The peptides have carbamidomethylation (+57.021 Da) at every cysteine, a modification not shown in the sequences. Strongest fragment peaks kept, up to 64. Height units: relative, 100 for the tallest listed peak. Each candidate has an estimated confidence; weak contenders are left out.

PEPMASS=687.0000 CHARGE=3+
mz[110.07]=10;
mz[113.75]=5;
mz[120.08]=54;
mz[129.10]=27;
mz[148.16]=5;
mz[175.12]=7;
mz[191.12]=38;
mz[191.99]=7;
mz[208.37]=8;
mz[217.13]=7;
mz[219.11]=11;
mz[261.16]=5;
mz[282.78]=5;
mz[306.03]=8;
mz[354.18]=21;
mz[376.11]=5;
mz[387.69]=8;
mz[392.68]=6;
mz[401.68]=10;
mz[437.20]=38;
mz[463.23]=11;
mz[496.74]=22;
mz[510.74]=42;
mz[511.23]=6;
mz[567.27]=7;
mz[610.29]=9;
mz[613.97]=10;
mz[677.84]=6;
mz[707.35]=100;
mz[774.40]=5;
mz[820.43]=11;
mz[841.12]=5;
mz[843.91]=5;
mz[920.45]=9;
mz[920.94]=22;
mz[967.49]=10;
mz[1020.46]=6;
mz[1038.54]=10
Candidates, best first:
1. FAPGSAQHSHAFLPFSGGSR with an M+1 precursor (confidence 0.55)
2. FAPGSAQ(+0.98)HSHAFLPFSGGSR (confidence 0.30)
Peak annotations, taking the likeliest candidate: immonium H 110.07 | immonium F 120.08 | y1 175.12 | a2 191.12 | b2 219.11 | internal FL 261.16 | y7^2+ 354.18 | y5 463.23 | b10^2+ 510.74 | y6 610.29 | y18^3+ 613.97 | y7 707.35 | y8 820.43 | y18^2+ 920.45 | y18^2+ 13C 920.94 | y9 967.49 | b10 1020.46 | y10 1038.54

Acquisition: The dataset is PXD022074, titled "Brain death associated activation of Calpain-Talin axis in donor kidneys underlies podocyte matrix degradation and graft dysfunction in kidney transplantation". The sample material stems from Homo sapiens. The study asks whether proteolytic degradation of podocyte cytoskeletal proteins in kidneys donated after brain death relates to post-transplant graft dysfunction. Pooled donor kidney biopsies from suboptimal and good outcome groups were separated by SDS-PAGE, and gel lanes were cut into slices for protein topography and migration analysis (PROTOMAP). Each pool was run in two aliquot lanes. Experimental condition: run type: fraction series; material: kidney cortex biopsy, pooled; fraction: gel slice 13. The proteins had been digested by trypsin. Instrument: Q Exactive HF.